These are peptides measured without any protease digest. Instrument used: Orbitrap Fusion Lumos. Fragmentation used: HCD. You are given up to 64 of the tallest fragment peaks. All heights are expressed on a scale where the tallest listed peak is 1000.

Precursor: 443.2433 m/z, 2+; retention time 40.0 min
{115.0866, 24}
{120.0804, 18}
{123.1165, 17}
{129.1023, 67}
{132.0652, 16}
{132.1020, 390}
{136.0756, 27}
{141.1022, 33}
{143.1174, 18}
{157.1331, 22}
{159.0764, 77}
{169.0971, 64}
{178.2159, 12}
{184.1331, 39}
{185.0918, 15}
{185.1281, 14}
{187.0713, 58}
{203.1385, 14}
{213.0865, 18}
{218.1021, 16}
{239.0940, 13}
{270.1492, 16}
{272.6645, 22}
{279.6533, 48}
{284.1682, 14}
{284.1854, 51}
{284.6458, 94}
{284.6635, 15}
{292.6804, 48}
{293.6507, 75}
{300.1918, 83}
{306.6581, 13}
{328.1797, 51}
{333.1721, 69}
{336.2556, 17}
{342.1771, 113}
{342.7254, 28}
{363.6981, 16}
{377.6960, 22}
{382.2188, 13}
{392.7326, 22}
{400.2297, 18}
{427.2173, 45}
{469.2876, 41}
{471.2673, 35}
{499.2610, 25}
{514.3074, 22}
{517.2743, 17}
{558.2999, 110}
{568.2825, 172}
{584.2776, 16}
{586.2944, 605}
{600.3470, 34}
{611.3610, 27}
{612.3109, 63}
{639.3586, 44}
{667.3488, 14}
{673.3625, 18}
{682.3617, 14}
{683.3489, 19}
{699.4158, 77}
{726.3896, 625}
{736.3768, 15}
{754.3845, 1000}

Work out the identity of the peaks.
y1 (132.1020), y2 (203.1385), y3 (300.1918), y6 (600.3470), y7 (699.4158), b2 (187.0713), b5 (499.2610), b6 (586.2944), b6^2 (293.6507), b7 (683.3489), b7^2 (342.1771), b8 (754.3845), b8^2 (377.6960), y2-H2O (185.1281), b6-H2O (568.2825), b6-H2O^2 (284.6458), b7-H2O^2 (333.1721), b8-H2O (736.3768), a2 (159.0764), a5 (471.2673), a6 (558.2999), a8 (726.3896), int PA-CO (141.1022), int PA (169.0971), int SP (185.0918), int VRGS (400.2297)

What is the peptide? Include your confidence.
DAVRGSPAI
Posterior probability: 99%
Next best: none

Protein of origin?
Transthyretin (TTR, P02766), residues 38 to 46.

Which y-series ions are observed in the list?
y1, y2, y3, y6 and y7.